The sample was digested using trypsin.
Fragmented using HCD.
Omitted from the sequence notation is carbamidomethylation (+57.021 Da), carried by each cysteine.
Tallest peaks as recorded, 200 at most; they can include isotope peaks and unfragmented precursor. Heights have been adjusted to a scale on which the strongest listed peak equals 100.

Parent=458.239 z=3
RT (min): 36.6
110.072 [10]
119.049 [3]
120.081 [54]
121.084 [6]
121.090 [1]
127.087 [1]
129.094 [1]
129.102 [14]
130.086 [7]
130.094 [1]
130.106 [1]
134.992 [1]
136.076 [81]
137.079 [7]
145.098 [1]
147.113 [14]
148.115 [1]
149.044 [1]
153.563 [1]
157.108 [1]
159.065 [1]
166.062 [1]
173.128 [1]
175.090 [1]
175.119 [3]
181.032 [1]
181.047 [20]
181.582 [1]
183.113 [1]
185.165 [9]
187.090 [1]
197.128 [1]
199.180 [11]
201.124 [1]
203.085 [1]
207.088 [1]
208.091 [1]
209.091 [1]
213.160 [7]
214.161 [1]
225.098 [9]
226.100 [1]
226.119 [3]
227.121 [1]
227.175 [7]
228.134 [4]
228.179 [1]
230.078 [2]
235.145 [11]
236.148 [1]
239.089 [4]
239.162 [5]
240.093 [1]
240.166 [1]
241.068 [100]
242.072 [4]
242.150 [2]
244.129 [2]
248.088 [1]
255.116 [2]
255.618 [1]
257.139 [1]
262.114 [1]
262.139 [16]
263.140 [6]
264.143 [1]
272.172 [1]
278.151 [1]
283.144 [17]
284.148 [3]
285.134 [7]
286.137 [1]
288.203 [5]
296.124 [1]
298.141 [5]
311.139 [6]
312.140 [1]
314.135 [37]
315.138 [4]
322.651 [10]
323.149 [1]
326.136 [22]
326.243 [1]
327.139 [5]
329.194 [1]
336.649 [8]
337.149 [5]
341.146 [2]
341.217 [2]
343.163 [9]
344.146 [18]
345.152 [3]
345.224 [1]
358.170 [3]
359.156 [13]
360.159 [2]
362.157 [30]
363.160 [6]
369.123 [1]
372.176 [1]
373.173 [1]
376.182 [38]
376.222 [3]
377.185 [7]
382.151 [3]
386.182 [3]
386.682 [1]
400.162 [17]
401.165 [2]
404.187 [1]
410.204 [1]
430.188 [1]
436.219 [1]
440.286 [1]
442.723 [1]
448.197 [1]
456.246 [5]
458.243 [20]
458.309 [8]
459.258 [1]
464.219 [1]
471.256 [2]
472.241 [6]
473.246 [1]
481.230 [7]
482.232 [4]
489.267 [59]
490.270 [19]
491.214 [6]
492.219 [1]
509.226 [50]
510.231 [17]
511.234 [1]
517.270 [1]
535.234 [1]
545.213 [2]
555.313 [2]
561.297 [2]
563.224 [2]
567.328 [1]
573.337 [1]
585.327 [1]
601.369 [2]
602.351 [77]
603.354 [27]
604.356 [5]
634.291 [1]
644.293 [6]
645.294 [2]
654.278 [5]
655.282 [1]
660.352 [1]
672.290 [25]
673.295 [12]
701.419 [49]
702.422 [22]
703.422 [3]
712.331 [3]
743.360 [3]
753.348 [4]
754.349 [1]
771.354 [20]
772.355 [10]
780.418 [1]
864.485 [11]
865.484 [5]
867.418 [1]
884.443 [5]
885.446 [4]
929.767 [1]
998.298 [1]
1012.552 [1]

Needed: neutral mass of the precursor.
Using (m/z − 1.00728) × 3, the mass is 1371.695 Da.

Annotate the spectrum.
imm H = 110.072, imm F = 120.081, imm F M+1 = 121.084, y1-H2O = 129.102, y1-NH3 = 130.086, y1-H2O M+1 = 130.106, imm Y = 136.076, imm Y M+1 = 137.079, y1 = 147.113, y1 M+1 = 148.115, b3(2+) = 181.582, int VI-CO = 185.165, int II-CO = 199.180, b2-H2O = 207.088, int VI = 213.160, int VI M+1 = 214.161, b2 = 225.098, b2 M+1 = 226.100, int II = 227.175, int IN = 228.134, int II M+1 = 228.179, int NN(+0.98) = 230.078, int YV-CO = 235.145, int YV-CO M+1 = 236.148, y2-H2O = 244.129, b4(2+) = 255.116, b4(2+) M+1 = 255.618, int HF-CO = 257.139, y2 = 262.139, int YV = 263.140, int YV M+1 = 264.143, int FY-CO = 283.144, int FY-CO M+1 = 284.148, int HF = 285.134, int HF M+1 = 286.137, int FY = 311.139, int FY M+1 = 312.140, int VII = 326.243, b5(2+) = 336.649, b5(2+) M+1 = 337.149, int IIN = 341.217, int INN(+0.98) = 343.163, b3-H2O = 344.146, b3-H2O M+1 = 345.152, y3-H2O = 358.170, y3-NH3 = 359.156, y3-NH3 M+1 = 360.159, b3 = 362.157, b3 M+1 = 363.160, y3 = 376.182, int YVI = 376.222, y3 M+1 = 377.185, b6(2+) = 386.182, b6(2+) M+1 = 386.682, int VIIN = 440.286, b7(2+) = 442.723, int HFY = 448.197, int IINN(+0.98) = 456.246, y4-H2O = 471.256, y4-NH3 = 472.241, y4-NH3 M+1 = 473.246, a4 = 481.230, a4 M+1 = 482.232, y4 = 489.267, y4 M+1 = 490.270, b4-H2O = 491.214, b4-H2O M+1 = 492.219, b4 = 509.226, b4 M+1 = 510.231, b4 M+2 = 511.234, int SHFY = 535.234, y5-NH3 = 585.327, y5 = 602.351, y5 M+1 = 603.354, y5 M+2 = 604.356, a5 = 644.293, a5 M+1 = 645.294, b5-H2O = 654.278, b5-H2O M+1 = 655.282, b5 = 672.290, b5 M+1 = 673.295, y6 = 701.419, y6 M+1 = 702.422, y6 M+2 = 703.422, a6 = 743.360, b6-H2O = 753.348, b6-H2O M+1 = 754.349, b6 = 771.354, b6 M+1 = 772.355, y7 = 864.485, y7 M+1 = 865.484, b7 = 884.443, b7 M+1 = 885.446

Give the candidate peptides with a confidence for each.
HSHFYVIINN(+0.98)K (very strong, 99%)

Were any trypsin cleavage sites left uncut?
The peptide contains none.

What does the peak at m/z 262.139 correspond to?
What appears at m/z 262.139 is y2, namely the last 2 residues (NK), charge 1+.